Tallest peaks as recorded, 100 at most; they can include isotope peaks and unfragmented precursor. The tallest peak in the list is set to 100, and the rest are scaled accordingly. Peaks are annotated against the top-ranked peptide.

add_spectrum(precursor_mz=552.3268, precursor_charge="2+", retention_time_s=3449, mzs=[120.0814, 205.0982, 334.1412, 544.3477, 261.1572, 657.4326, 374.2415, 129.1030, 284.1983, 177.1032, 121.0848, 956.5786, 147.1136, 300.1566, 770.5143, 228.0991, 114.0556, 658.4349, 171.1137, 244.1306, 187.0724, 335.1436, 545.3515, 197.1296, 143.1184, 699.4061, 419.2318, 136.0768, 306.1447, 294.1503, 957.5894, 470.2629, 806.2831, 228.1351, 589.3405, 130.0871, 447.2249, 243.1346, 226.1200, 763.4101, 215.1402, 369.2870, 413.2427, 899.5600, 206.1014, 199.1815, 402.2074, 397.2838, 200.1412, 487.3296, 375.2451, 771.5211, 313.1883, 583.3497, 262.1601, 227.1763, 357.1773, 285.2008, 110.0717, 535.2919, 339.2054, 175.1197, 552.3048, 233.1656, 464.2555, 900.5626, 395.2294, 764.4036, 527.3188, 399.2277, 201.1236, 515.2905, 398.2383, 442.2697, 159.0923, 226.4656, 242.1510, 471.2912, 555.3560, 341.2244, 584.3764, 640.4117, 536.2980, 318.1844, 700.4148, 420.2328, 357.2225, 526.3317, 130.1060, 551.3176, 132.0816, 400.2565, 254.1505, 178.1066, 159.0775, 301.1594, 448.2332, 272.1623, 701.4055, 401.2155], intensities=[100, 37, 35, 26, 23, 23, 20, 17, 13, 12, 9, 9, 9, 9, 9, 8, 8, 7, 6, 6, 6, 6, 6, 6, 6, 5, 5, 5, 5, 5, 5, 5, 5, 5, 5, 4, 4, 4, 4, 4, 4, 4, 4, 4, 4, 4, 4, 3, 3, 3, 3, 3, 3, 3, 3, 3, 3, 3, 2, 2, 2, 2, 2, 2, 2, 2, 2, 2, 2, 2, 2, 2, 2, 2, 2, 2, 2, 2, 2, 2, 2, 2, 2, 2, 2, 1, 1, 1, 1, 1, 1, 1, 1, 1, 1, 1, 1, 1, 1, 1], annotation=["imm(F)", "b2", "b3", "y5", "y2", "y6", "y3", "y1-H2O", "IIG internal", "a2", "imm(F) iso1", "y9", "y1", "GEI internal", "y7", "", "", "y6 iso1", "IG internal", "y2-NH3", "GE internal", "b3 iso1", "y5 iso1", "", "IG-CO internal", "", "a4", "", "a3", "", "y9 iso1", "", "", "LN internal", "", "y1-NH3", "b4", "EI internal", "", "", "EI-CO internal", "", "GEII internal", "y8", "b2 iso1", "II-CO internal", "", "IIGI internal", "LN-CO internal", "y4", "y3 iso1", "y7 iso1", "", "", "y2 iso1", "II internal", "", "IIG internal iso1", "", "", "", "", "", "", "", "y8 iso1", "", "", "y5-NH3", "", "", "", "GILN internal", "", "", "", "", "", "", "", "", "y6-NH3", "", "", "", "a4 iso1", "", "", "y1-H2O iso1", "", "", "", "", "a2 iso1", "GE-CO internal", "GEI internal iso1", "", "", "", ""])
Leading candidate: FGEIIGILNK
Est. probability: 99%
PTMs: none
Molecular formula: C52H86N12O14
Matched intensity: 79%
Backbone bonds with an ion: 9 of 9
Observed mass: 1102.639 Da
Order taken from the database: none

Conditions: The proteins had been digested by trypsin. Peptides were fragmented with HCD.